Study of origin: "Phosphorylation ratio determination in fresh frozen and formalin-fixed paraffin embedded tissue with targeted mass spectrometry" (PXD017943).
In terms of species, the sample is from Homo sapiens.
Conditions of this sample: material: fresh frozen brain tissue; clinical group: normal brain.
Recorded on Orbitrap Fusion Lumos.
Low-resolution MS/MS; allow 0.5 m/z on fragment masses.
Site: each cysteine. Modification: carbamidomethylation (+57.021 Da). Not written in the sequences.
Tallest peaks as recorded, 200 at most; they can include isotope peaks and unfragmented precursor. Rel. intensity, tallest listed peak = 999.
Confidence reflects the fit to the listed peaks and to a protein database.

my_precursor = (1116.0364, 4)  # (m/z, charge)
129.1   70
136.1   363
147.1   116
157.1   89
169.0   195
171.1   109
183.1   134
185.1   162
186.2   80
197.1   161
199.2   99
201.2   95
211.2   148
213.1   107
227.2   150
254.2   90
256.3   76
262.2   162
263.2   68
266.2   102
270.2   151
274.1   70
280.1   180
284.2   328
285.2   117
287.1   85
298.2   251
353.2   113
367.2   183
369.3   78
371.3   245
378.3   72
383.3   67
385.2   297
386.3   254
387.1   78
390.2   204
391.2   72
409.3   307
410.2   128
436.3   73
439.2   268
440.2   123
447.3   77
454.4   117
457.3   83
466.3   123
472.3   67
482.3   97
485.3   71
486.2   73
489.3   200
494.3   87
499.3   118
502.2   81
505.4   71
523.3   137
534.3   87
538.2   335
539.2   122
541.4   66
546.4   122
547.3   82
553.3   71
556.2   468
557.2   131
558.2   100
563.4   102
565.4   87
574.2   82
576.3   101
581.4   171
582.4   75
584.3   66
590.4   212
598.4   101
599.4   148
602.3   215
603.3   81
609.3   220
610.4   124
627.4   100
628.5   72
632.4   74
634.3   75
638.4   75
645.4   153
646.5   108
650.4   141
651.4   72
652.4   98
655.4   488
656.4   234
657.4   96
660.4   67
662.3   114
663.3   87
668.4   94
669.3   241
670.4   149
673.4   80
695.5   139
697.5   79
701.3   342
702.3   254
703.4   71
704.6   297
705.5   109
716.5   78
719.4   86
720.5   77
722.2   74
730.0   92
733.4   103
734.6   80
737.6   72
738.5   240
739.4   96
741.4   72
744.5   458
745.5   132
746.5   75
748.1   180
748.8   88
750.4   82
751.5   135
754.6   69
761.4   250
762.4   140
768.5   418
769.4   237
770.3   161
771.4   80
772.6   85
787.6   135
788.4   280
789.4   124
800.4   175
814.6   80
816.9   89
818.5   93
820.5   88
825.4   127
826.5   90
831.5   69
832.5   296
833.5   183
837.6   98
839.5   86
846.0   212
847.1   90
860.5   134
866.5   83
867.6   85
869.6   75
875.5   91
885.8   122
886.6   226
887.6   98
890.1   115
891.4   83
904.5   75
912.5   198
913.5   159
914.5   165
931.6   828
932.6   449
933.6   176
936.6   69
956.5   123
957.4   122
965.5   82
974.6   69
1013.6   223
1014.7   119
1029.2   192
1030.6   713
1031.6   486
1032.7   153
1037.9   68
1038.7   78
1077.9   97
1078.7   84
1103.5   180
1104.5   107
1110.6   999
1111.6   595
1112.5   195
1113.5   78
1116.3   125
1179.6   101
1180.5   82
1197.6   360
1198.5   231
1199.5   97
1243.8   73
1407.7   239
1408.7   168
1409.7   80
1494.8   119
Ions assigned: 147.1 is y1, 409.3 is y3, 538.2 is y4, 609.3 is y5, 825.4 is y7, 912.5 is y8, 1197.6 is y11, 1407.7 is y13, 1494.8 is y14, 171.1 is b2, 270.2 is b3, 371.3 is b4, 655.4 is b7, 768.5 is b8, 931.6 is b9, 1030.6 is b10, 129.1 is y1-H2O, 353.2 is b4-H2O, 638.4 is b7-NH3, 751.5 is b8-NH3, 914.5 is b9-NH3, 556.2 is b6 or y10²⁺, 1013.6 is b10-NH3 or y9, 1110.6 is y10 or b21²⁺, 136.1 is imm(Y), 539.2 is y4 isotope, 656.4 is b7 isotope, 769.4 is b8 isotope, 932.6 is b9 isotope, 1031.6 is b10 isotope, 1198.5 is y11 isotope, 1408.7 is y13 isotope
Candidate sequences:
1. AVVTGQVLYVPDPEYVSSVESSPSLS[Phospho]PVSPLSPTSSEAEFDK (30%)
2. AVVTGQVLYVPDPEYVSSVESS[Phospho]PSLSPVSPLSPTSSEAEFDK (25%)
3. AVVTGQVLYVPDPEYVSSVESSPS[Phospho]LSPVSPLSPTSSEAEFDK (10%)
4. AVVTGQVLYVPDPEYVSSVESSPSLSPVS[Phospho]PLSPTSSEAEFDK (10%)
Same sequence; the site is what is uncertain.